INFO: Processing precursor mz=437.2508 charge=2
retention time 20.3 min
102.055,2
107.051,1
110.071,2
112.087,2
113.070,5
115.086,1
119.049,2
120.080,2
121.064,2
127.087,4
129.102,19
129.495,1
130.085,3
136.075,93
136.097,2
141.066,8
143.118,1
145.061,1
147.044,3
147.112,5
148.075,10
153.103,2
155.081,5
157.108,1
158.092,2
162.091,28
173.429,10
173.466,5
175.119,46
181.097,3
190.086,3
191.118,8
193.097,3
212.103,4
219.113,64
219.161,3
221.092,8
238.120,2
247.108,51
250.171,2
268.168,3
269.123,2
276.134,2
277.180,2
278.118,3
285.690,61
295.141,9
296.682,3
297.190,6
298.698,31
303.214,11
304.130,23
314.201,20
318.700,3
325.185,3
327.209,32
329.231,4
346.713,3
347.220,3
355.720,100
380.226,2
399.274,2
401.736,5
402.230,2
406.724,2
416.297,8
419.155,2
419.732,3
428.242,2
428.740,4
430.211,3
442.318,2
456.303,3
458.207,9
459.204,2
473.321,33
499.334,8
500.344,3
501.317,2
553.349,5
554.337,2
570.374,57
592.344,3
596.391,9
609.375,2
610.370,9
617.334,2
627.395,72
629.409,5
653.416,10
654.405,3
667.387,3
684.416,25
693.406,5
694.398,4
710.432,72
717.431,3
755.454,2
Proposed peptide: (+26)-YGGPGLKR
Confidence in the match: 50%
Neutral mass: 872.487 Da
Marked peaks: 175.119 = y1; 303.214 = y2; 416.297 = y3; 473.321 = y4; 570.374 = y5; 285.690 = y5^2; 627.395 = y6; 314.201 = y6^2; 684.416 = y7; 190.086 = b1; 247.108 = b2; 304.130 = b3; 458.207 = b5; 157.108 = y1-18; 158.092 = y1-17; 399.274 = y3-17; 553.349 = y5-17; 277.180 = y5-17^2; 610.370 = y6-17; 667.387 = y7-17; 162.091 = a1; 219.113 = a2; 276.134 = a3; 430.211 = a5; 428.242 = parent-18^2; 428.740 = parent-17^2; 127.087 = internal GP-28; 155.081 = internal GP; 212.103 = internal GGP; 268.168 = internal PGL; 269.123 = internal GGPG; 325.185 = internal GPGL; 112.087 = immonium R-17; 136.075 = immonium Y

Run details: The material is from Fusobacterium nucleatum subsp. nucleatum ATCC 23726. Recorded for this sample: strain: ATCC 23726. Protease: trypsin. Instrument: Orbitrap Fusion, HCD.